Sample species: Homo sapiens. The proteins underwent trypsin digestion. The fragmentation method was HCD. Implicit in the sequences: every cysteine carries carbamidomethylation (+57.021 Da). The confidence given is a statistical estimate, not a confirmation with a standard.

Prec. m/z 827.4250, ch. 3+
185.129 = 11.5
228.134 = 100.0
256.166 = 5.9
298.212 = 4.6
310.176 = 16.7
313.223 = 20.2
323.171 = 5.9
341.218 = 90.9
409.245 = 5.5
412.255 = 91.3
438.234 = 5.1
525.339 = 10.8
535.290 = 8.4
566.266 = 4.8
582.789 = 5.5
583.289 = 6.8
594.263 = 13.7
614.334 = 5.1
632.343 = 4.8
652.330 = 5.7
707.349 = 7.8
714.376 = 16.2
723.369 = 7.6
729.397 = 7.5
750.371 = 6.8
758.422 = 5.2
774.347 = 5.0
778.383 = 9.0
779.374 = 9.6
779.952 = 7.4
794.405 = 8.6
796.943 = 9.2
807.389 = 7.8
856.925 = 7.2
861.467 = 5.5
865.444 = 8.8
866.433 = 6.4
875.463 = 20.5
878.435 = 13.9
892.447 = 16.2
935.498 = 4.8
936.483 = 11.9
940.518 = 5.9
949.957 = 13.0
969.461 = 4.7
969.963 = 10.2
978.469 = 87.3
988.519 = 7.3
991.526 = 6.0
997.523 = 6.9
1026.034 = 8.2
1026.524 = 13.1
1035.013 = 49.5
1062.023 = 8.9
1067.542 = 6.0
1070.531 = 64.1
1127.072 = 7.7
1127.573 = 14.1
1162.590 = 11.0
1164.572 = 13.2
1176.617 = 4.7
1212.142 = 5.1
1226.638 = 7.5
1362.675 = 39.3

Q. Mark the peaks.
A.
310.176	y_2
409.245	y_3
652.330	y_5
723.369	y_6
794.405	y_7
865.444	y_8
936.483	y_9
1164.572	y_11
582.789	y_11^2
1362.675	y_13
750.371	y_14^2
807.389	y_15^2
856.925	y_16^2
892.447	y_17^2
949.957	y_18^2
978.469	y_19^2
1035.013	y_20^2
1070.531	y_21^2
1127.072	y_22^2
1162.590	y_23^2
228.134	b_2
341.218	b_3
412.255	b_4
525.339	b_5
969.461	y_19-H2O^2
969.963	y_19-NH3^2
1062.023	y_21-NH3^2
313.223	a_3
185.129	AI internal
256.166	AIA internal
298.212	IAL internal
583.289	y_11^2 13C
1127.573	y_22^2 13C

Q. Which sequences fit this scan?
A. [+43.0058]-LAIALGDAVNHPTPMAAAANEVYK
Match confidence: 99%

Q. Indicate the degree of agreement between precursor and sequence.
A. Computed m/z 827.4249, giving +0.1 ppm error.

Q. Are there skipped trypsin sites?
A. Zero missed sites.

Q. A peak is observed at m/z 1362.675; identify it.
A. m/z 1362.675 is labelled y_13, which refers to the last 13 residues (PTPMAAAANEVYK), charge 1+.